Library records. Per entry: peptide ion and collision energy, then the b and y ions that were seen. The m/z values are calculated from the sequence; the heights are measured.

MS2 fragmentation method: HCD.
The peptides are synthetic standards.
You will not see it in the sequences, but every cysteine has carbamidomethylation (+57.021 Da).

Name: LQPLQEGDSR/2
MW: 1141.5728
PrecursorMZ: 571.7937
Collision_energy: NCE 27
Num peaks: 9
242.15 34 b(2)
262.15 10 y(2)
339.20 3 b(3)
434.20 3 y(4)
451.22 65 y(8)^2
563.24 4 y(5)
691.30 10 y(6)
804.38 4 y(7)
901.44 100 y(8)

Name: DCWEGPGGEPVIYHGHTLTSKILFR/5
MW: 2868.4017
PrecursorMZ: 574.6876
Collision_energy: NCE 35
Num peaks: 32
175.12 100 y(1)
276.06 100 b(2)
322.19 26 y(2)
338.73 6 y(5)^2
382.24 6 y(6)^2
432.77 16 y(7)^2
435.27 52 y(3)
462.14 23 b(3)
470.61 19 y(12)^3
489.31 6 y(8)^2
524.96 19 y(13)^3
548.36 48 y(4)
562.65 35 y(14)^3
591.19 10 b(4)
595.68 23 y(15)^3
608.36 13 y(10)^2
628.03 81 y(16)^3
636.87 35 y(11)^2
648.21 16 b(5)
676.45 10 y(5)
705.40 55 y(12)^2
709.06 6 y(19)^3
741.41 6 y(20)^3
763.48 23 y(6)
786.94 45 y(13)^2
843.48 48 y(14)^2
859.30 6 b(8)
864.53 26 y(7)
893.01 13 y(15)^2
941.54 29 y(16)^2
977.61 10 y(8)
1078.66 10 y(9)

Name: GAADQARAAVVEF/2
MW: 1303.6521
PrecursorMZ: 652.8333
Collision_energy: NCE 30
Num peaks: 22
129.07 5 b(2)
166.09 33 y(1)
200.10 4 b(3)
295.13 15 y(2)
315.13 5 b(4)
371.19 4 b(8)^2
394.20 6 y(3)
406.70 21 b(9)^2
456.24 20 b(10)^2
505.77 6 b(11)^2
635.34 2 y(6)
670.33 7 b(7)
741.36 6 b(8)
791.44 4 y(7)
812.40 39 b(9)
862.48 6 y(8)
911.47 100 b(10)
990.54 4 y(9)
1010.54 69 b(11)
1105.56 3 y(10)
1139.58 22 b(12)
1176.60 1 y(11)

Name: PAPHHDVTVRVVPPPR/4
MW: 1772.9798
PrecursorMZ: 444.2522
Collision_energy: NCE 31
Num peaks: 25
169.10 24 b(2)
175.12 12 y(1)
233.64 2 y(4)^2
270.64 2 b(5)^2
272.17 3 y(2)
328.15 7 b(6)^2
369.22 5 y(3)
403.21 11 b(4)
436.91 3 b(12)^3
457.93 44 y(12)^3
460.30 2 y(8)^2
466.28 20 y(4)
503.62 74 y(13)^3
510.82 13 y(9)^2
535.97 45 y(14)^3
559.65 17 y(15)^3
560.35 42 y(10)^2
565.35 2 y(5)
605.33 2 b(11)^2
617.87 71 y(11)^2
654.86 2 b(12)^2
664.41 5 y(6)
686.40 100 y(12)^2
703.39 2 b(13)^2
754.93 15 y(13)^2